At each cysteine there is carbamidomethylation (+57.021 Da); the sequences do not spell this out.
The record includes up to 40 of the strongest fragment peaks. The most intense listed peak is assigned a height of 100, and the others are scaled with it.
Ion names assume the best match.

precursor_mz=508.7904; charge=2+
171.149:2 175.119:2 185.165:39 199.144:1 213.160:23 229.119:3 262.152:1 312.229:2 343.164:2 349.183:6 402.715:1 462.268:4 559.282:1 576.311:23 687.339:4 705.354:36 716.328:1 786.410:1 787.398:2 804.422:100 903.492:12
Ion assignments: y1 175.119, y2 262.152, y3 349.183, y4 462.268, y5 576.311, y6 705.354, y7 804.422, y7^2 402.715, y8 903.492, b2 213.160, b3 312.229, y5-NH3 559.282, y6-H2O 687.339, y7-H2O 786.410, y7-NH3 787.398, a2 185.165, internal VV-CO 171.149, internal VV 199.144, internal VE 229.119, internal VEN 343.164
ID: LVVENLSSR 0.99
PTMs: none
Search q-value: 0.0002
Observed mass: 1015.566 Da

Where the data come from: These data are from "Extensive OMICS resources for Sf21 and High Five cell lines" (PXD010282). Species in the dataset: Spodoptera frugiperda and Trichoplusia ni. Experimental condition: strain: High Five; material: cells; extract: tryptic peptides, high pH reversed-phase prefractionated; method: MaxQuant Andromeda peak list, HCD FTMS. Peptides were produced with trypsin as the protease. Processing: isotope clusters collapsed and converted to charge 1; other peaks left as measured.